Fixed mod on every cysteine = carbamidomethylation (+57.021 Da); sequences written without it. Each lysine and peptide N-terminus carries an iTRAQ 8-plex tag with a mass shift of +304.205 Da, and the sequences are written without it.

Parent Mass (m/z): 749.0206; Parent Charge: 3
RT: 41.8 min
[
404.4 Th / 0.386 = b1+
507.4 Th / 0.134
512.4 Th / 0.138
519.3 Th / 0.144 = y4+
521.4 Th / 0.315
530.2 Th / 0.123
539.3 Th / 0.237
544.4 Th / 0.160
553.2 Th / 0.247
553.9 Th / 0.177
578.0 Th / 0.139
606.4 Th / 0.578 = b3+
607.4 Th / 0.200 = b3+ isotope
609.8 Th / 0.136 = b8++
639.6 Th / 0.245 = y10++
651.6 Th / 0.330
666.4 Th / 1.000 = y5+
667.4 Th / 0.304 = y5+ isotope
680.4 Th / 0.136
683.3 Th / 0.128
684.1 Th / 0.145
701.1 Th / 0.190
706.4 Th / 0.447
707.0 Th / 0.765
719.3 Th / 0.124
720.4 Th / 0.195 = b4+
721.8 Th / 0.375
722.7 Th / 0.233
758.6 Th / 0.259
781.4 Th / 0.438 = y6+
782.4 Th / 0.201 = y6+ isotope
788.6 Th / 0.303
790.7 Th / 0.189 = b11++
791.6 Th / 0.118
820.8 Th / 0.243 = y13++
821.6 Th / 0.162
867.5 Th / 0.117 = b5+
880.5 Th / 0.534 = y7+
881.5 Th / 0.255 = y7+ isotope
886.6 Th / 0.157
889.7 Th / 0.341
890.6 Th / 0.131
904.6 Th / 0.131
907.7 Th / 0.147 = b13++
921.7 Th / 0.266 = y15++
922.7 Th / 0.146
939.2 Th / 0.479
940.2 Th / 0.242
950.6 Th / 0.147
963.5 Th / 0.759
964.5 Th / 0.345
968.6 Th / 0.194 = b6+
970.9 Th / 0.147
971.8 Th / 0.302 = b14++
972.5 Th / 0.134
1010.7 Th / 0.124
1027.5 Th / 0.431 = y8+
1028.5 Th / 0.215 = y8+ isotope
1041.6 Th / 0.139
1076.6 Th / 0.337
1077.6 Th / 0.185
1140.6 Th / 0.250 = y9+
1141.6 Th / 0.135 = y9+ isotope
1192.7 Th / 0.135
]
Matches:
  VSDNM[Oxidation]THLM[Oxidation]VDFSQER [confident, 99%]
Modifications: oxidation on M5 and oxidation on M9
Precursor mass error: -2.6 ppm
Bonds covered: 13 of 15
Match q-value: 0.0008
Protein match: Fibronectin type III and SPRY domain containing 1-like (Fsd1l, A0A0G2JZ60)
Observed mass: 2244.040 Da

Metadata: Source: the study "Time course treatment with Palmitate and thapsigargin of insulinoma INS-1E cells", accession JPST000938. The biological source of the sample is Rattus rattus. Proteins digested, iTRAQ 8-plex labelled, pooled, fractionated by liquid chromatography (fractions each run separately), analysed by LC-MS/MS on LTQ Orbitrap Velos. Sample conditions: material: INS-1E insulinoma cells; strain: INS-1E. Proteolysis: trypsin. The spectra come from LTQ Orbitrap Velos, and fragmentation was by CID. Fragment masses are of low resolution, good to about 0.5 m/z.